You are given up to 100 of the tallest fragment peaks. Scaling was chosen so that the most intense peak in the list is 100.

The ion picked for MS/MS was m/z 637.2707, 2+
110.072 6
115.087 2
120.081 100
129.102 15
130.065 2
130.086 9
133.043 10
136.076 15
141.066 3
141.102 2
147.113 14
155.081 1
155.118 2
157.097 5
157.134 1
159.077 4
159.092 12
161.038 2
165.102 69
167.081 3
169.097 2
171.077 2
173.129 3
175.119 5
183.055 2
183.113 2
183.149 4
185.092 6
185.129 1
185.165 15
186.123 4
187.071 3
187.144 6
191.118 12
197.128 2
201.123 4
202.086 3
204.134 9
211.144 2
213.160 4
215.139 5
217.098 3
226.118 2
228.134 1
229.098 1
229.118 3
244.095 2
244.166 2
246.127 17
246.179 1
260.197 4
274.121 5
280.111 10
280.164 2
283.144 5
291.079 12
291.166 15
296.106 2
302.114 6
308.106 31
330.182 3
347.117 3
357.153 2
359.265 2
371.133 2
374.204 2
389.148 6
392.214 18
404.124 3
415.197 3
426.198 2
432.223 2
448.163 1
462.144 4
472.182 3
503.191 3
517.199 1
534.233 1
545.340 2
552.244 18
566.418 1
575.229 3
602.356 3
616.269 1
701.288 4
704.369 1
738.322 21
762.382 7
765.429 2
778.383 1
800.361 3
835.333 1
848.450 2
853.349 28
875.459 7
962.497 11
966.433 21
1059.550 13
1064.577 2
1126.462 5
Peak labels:
mz,ion
120.081,imm(F)
129.102,y1-18
130.086,y1-17
133.043,imm(C(cam))
147.113,y1
159.092,imm(W)
186.123,y2-18
201.123,internal ID-28
204.134,y2
229.118,internal ID
246.127,internal C(cam)I-28
274.121,internal C(cam)I
280.111,a2
291.166,y3
302.114,internal DW
308.106,b2
347.117,internal WC(cam)
374.204,y4-18
389.148,internal C(cam)ID
392.214,y4
415.197,internal IDW
448.163,internal WC(cam)T
462.144,internal DWC(cam)
534.233,y5-18
552.244,y5
575.229,internal C(cam)IDW
738.322,y6
835.333,y7-18
853.349,y7
966.433,y8
1126.462,y9
Possible identities:
- FC(cam)IDWC(cam)TSGK: high, 99%
Molecular formula: C55H80N14O17S2
Precursor mass error: +0.1 ppm
Backbone bonds with an ion: 9 of 9
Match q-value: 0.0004
Residues the ladder does not order: none

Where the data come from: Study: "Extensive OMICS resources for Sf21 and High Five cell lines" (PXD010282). Species listed for the study: Spodoptera frugiperda and Trichoplusia ni. Sample conditions: strain: Sf21; material: cells; extract: tryptic peptides, high pH reversed-phase prefractionated; method: MaxQuant Andromeda peak list, HCD FTMS. The protein sample was treated with trypsin for digestion. The software merged each recognised isotope cluster into one peak at charge 1.